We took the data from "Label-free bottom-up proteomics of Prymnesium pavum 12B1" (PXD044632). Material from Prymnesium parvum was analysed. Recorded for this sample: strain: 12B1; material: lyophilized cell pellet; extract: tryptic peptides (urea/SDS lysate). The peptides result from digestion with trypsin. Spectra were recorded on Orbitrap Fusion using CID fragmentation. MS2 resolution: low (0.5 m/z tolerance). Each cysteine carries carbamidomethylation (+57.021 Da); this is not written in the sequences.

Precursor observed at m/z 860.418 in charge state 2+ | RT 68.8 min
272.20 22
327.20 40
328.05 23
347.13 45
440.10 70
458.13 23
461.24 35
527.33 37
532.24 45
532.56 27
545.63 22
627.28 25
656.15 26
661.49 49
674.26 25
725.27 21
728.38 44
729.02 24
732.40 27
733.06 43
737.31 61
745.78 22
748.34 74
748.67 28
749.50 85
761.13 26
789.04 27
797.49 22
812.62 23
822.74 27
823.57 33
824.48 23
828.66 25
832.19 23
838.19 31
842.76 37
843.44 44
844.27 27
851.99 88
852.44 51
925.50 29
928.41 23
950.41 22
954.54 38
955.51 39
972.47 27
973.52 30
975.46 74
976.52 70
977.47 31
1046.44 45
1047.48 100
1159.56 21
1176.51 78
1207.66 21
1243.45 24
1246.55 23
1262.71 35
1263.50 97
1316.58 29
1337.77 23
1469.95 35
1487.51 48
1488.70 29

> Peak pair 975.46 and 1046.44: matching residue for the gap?
Gap: 70.98 | Match: alanine (A) | Residue mass: 71.04

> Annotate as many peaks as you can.
347.13: y3
440.10: b4-18
458.13: b4
461.24: y4
532.24: y5
656.15: b6-18
661.49: y6
674.26: b6
745.78: y14^2
748.34: y7
972.47: b9
975.46: y9
1046.44: y10
1262.71: y12

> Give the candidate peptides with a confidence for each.
* ETNLSEANLSEANLSK 0.99